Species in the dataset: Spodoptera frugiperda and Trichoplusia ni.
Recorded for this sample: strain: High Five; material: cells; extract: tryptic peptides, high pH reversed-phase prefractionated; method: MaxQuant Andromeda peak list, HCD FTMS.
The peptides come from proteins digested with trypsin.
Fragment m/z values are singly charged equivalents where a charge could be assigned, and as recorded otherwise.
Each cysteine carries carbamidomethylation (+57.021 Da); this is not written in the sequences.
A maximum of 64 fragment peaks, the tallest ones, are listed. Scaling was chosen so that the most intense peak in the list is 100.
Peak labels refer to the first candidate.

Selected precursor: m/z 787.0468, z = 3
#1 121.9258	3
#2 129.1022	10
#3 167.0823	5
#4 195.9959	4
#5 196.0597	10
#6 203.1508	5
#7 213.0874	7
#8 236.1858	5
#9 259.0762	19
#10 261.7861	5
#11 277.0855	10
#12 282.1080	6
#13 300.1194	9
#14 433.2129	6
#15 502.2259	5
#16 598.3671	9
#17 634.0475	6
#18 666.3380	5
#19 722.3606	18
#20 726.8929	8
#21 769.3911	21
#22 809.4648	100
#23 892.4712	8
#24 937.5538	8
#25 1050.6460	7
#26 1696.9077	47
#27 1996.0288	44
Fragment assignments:
mz,ion
598.37,y5
809.46,y7 +PN
937.55,y8 +K
1050.65,y9 +L
726.89,y13^2
1696.91,y15 +PF
892.47,y16^2 +S
1996.03,y18 +PD
277.09,b2 +EM[Oxidation]
213.09,b2-64
259.08,b2-18
300.12,b3-64
Candidate sequences:
- EM[Oxidation]SPDSPFSEADLKPNPVVQR: highly likely
Elemental formula: C101H159N27O36S; Share of listed intensity explained: 71%; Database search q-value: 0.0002; Measured neutral mass: 2358.119 Da